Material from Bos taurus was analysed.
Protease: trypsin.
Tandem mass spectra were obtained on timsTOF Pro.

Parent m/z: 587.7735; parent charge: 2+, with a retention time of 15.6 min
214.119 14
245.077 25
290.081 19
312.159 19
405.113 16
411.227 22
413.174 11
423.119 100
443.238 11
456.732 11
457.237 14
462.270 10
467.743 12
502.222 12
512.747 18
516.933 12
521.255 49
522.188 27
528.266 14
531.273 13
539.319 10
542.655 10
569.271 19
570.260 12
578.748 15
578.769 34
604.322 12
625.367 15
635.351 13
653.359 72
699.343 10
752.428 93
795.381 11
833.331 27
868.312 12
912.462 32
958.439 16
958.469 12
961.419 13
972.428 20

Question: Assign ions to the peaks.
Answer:
423.119	y3+
522.188	y4+
833.331	y7+
961.419	y8+
214.119	b2+
653.359	b6+
752.428	b7+
912.462	b8+
456.732	b8++
521.255	b9++
245.077	y2-H2O+
405.113	y3-H2O+
635.351	b6-H2O+
512.747	b9-NH3++
625.367	a6+
578.769	precursor-H2O++
290.081	int. C[+57.0215]E

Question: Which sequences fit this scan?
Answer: VNKPDVVC[+57.0215]ED, 0.99

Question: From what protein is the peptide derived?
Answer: Mucin-2 (MUC2, F2FB40), residues 233 to 242; number of other genes with the same peptide: 1.

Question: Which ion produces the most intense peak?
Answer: The peak at m/z 423.119 belongs to y3+, i.e. the last 3 residues (CED), charge 1+.

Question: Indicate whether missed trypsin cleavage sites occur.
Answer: Zero missed sites.

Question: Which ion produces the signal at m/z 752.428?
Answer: You are looking at b7+ at m/z 752.428, which corresponds to the first 7 residues (VNKPDVV), charge 1+.